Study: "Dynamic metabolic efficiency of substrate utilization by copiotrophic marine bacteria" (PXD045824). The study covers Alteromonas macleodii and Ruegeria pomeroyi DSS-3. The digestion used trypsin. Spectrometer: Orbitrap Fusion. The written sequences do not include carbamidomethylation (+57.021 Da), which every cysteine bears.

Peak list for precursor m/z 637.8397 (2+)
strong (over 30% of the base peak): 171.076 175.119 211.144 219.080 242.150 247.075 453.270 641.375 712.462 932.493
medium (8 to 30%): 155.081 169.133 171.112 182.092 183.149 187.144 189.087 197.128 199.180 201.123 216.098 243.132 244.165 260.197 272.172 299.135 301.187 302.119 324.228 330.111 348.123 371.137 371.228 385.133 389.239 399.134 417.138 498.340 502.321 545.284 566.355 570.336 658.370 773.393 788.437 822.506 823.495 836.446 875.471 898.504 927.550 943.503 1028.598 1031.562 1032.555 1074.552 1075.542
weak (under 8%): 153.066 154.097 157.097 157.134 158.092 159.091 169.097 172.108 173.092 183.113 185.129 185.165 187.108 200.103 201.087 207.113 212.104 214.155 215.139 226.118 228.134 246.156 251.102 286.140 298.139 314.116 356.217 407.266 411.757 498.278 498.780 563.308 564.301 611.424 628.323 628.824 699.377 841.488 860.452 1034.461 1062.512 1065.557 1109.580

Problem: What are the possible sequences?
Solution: DMTSQPLLELK
ID confidence: good

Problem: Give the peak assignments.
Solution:
219.08  a2
247.08  b2
260.20  y2
324.23  internal-PLL
330.11  b3-H2O
348.12  b3
356.22  internal-LLE
371.23  y3-H2O
389.24  y3
411.76  y7-H2O^2
453.27  internal-PLLE
502.32  y4
566.36  internal-PLLEL
712.46  y6
822.51  y7-H2O
823.50  y7-NH3
927.55  y8
1028.60  y9
Another precursor seems to contribute: AGIVGSFPALNAR, charge 2, m/z 636.86; its peaks: y1 175.12, b3 242.15, y2 246.16, y6 641.38, y7 788.44, y8 875.47, y9 932.49, y10 1031.56